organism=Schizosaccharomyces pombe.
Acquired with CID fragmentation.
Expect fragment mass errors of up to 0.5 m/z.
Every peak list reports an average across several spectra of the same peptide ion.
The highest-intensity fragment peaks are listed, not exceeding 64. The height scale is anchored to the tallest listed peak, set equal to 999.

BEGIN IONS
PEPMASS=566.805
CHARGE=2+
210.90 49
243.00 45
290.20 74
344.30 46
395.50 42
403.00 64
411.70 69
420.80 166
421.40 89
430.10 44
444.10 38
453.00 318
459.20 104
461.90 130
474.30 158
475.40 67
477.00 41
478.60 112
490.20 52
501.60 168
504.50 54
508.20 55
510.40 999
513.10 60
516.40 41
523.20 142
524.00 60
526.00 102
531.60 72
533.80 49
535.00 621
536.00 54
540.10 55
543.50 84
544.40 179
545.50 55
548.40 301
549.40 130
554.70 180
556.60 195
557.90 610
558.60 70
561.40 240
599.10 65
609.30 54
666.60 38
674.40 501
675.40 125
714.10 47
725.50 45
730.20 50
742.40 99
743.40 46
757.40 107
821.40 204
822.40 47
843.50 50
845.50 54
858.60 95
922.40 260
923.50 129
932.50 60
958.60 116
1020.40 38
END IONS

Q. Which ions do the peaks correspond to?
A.
ion	m/z
y_2+ +DR	290.20
y_4+ +AL	474.30
y_5+ +S	561.40
y_6+ +I	674.40
y_7+ +M(+15.99)	821.40
y_8+ +T	922.40
y_8++	461.90
y_9++ +P	510.40
b_4+	459.20
b_8+	843.50
b_9+ +D	958.60
prec-H2O++	557.90
y_4+ isotope	475.40
y_6+ isotope	675.40
y_7+ isotope	822.40
y_8+ isotope	923.50

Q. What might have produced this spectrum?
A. LPTM(+15.99)ISALDR (almost certain, 99%)